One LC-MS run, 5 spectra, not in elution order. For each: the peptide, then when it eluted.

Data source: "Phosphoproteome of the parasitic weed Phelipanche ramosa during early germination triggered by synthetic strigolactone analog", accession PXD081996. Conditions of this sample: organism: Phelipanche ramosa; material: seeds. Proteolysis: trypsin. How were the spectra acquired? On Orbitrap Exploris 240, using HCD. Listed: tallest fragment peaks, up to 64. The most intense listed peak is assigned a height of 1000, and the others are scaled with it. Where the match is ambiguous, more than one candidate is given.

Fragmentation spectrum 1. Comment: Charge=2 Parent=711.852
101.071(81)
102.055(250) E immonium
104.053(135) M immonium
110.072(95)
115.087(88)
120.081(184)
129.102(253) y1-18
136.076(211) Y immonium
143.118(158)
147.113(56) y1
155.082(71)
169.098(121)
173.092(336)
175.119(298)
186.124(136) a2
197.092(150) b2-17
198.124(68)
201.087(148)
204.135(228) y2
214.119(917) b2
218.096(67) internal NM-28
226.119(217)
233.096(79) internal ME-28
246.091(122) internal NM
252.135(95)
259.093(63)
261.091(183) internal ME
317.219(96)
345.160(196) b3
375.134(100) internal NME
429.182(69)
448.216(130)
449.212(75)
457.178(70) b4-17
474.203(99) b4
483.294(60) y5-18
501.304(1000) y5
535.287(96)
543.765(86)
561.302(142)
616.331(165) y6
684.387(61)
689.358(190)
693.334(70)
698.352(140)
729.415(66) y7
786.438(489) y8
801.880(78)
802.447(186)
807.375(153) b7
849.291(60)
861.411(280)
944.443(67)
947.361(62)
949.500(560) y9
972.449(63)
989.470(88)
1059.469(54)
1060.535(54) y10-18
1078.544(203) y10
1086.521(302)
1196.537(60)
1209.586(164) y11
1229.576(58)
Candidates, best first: {"VNMEYGLDPTVGK": "99%"}
Eluted at 90.0 min

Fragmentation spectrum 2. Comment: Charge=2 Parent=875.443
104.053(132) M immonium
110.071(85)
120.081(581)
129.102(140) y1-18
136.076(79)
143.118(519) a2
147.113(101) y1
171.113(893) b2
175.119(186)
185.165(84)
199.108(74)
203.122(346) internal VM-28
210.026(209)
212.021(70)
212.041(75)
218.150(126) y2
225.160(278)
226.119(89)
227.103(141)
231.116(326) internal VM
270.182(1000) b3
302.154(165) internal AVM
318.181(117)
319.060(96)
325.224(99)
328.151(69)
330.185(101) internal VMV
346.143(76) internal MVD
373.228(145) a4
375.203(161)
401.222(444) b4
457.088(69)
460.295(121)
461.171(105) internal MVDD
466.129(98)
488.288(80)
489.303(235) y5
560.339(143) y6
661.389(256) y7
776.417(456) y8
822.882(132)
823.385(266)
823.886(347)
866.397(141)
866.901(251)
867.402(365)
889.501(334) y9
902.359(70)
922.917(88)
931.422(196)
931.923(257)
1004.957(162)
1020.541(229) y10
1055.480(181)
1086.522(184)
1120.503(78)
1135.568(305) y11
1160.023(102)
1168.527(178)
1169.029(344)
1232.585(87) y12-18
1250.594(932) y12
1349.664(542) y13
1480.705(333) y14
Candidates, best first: {"VAVMVDDMIDTAGTIAK": "99%"}
Eluted at 114.8 min

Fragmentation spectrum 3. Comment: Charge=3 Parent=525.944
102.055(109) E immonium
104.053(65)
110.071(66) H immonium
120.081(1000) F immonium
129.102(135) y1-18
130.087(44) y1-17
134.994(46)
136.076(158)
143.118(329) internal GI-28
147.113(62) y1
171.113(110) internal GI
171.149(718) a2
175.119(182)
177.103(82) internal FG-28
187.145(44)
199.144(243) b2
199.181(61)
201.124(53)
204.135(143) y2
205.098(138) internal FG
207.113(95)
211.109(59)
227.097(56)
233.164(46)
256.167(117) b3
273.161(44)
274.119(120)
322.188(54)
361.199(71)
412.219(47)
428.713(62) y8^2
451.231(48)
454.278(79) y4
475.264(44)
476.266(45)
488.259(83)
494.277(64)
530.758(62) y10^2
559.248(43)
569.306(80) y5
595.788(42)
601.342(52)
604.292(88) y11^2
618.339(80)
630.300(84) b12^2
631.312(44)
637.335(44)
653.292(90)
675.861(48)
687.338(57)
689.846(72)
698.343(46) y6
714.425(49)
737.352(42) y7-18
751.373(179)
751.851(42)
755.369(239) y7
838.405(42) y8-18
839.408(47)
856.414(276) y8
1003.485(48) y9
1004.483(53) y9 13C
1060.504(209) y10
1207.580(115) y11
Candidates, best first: {"VVGIFGFTGEDHIGK": "99%"}
Eluted at 100.7 min

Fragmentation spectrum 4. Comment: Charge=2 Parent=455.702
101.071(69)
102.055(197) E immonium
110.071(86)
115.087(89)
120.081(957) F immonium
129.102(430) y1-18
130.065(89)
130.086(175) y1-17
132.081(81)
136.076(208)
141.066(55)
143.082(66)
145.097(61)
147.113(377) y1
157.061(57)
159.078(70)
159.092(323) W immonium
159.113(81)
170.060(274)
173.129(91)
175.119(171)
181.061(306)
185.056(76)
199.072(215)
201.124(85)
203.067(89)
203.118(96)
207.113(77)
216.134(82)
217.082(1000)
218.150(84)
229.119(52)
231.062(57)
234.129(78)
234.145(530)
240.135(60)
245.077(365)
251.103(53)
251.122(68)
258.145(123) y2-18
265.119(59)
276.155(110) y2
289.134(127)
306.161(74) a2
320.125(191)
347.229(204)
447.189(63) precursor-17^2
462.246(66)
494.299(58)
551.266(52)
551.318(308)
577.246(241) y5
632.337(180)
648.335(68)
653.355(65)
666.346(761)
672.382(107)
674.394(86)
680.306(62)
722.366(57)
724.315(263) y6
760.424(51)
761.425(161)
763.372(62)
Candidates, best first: {"WFGEDEK": "95%"}
Eluted at 66.0 min

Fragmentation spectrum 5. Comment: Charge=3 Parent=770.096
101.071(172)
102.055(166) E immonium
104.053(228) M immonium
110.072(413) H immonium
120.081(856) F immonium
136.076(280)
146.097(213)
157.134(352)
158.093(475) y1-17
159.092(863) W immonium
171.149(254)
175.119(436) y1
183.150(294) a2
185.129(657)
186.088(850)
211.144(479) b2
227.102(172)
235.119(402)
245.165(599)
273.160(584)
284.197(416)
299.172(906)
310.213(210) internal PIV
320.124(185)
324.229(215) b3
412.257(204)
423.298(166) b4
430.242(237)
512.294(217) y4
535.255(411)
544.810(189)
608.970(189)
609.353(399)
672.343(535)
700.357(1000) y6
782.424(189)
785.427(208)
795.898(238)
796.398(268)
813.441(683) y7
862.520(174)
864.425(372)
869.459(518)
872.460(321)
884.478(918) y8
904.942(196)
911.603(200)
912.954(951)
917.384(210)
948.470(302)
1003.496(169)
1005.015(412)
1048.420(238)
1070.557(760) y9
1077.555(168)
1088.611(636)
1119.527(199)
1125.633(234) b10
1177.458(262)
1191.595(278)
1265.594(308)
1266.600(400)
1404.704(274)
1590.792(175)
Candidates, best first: {"LPIVFVVENNLWAIGMSHLR": "99%"}
Eluted at 126.9 min